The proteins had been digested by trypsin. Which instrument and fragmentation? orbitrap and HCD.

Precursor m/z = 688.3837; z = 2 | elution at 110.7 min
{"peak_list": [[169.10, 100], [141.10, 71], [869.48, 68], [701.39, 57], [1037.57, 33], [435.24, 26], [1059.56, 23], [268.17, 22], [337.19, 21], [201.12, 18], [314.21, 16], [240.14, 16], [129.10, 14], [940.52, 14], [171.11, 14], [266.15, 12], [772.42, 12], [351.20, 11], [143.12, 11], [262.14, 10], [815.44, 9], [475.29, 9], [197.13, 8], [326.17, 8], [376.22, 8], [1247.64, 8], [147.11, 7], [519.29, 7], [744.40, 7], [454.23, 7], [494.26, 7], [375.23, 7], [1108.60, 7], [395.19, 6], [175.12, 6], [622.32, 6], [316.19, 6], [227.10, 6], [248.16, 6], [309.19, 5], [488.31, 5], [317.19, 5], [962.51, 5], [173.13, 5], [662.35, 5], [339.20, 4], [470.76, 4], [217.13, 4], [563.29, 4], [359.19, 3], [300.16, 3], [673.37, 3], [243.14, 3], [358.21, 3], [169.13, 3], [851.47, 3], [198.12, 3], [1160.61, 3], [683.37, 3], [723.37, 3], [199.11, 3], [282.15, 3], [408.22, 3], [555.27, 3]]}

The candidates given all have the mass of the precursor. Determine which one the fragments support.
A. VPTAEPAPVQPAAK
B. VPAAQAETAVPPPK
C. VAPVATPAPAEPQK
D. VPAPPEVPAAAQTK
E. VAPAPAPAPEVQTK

Best fit: E
b and y ion matches: 2 for A, 7 for B, 4 for C, 6 for D and 15 for E.

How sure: 99%
Assignments: {"y1-H2O": 129.10, "int(AP-CO)": 141.10, "a2": 143.12, "y1": 147.11, "int(AP)": 169.10, "b2": 171.11, "int(PE-CO)": 199.11, "int(PE)": 227.10, "int(APA)": 240.14, "y2": 248.16, "int(PAP)": 266.15, "b3": 268.17, "int(PEV)": 326.17, "int(APAP)": 337.19, "b4": 339.20, "y3-H2O": 358.21, "y3-NH3": 359.19, "y3": 376.22, "int(PAPE)": 395.19, "y8^2+": 435.24, "int(PEVQ)": 454.23, "y9^2+": 470.76, "y4": 475.29, "int(PAPEV)": 494.26, "y10^2+": 519.29, "int(PAPAPE)": 563.29, "int(PAPEVQ)": 622.32, "y6-H2O": 683.37, "y6": 701.39, "y8-H2O": 851.47, "y8": 869.48, "y9": 940.52, "y10": 1037.57, "y11": 1108.60}